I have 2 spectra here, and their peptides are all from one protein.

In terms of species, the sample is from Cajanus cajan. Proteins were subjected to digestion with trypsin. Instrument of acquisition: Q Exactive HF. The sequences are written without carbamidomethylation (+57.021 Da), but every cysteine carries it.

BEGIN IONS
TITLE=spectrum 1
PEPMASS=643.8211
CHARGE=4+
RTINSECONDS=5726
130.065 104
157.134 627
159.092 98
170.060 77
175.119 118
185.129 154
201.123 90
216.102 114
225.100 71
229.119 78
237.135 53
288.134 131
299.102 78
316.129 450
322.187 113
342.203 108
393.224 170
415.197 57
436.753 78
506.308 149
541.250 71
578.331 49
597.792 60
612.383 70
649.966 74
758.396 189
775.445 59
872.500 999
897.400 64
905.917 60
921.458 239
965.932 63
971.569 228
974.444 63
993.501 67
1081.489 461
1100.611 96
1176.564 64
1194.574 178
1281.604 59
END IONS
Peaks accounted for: 157.134 is a2, 1081.489 is y8, 921.458 is y7, 758.396 is y6, 1194.574 is y9, 393.224 is y3, 185.129 is b2, 506.308 is y4, 175.119 is y1, 322.187 is y2, 342.203 is ILD internal, 201.123 is SL internal, 229.119 is LD internal, 649.966 is y16^3+, 225.100 is HS internal, 541.250 is y8^2+, 897.400 is y15-17^2+, 1176.564 is y9-18, 974.444 is y16^2+, 965.932 is y16-17^2+, 905.917 is y15^2+, 597.792 is y9^2+, 1281.604 is y10, 237.135 is VH internal
Match: AILDLVHSVDNNSLCYDHLAFR [0.99]
Probable second peptide in the scan: WEVPYNLLPR, charge 2, m/z 643.85; its peaks: 316.129 is b2, 415.197 is b3, 612.383 is y5, 775.445 is y6, 872.500 is y7, 971.569 is y8, 1100.611 is y9

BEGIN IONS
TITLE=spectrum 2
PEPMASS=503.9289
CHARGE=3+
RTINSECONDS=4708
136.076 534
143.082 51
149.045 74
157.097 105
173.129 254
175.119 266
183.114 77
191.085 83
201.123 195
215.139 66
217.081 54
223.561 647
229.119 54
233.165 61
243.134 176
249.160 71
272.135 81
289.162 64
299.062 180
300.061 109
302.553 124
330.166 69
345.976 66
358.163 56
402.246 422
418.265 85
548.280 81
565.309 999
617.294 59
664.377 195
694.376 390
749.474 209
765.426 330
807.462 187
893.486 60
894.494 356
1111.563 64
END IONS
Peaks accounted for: 565.309 is y4, 136.076 is immonium Y, 402.246 is y3, 765.426 is y6, 175.119 is y1, 173.129 is TV-28 internal, 664.377 is y5, 201.123 is TV internal, 243.134 is LE internal, 157.097 is b2, 548.280 is y4-17, 272.135 is y2-17, 183.114 is TV-18 internal, 330.166 is LES internal, 215.139 is LE-28 internal, 289.162 is y2, 1111.563 is y9, 893.486 is y7, 617.294 is b6, 217.081 is ES internal
Match: GVLESMQTVYLNR [0.99]

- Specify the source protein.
  2-oxoadipate dioxygenase/decarboxylase (KK1_012090, A0A151TFJ7).

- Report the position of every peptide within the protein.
  GVLESMQTVYLNR (77-89), AILDLVHSVDNNSLCYDHLAFR (95-116).

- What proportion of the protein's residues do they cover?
  Residue count: 35 covered of 370 total (9%).